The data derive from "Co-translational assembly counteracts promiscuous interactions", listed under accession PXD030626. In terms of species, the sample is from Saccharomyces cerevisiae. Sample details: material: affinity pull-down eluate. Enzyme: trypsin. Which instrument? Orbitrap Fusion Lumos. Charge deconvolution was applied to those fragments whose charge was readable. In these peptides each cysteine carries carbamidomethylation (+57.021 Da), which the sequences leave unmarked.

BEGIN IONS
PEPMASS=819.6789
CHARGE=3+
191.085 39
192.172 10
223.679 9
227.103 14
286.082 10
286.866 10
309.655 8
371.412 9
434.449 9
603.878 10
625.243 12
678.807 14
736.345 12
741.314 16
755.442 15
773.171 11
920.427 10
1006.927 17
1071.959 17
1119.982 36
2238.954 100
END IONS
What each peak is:
mz,ion
678.807,y12(2+)
1006.927,y18(2+)
2238.954,y20 +PE
1119.982,y20(2+)
191.085,a2
227.103,internal PE
Interpretation: SMPEDESHTSHDNSNADQNTLK
Certainty: uncertain, 60%
Alternative assignments: none in contention
Neutral mass: 2456.015 Da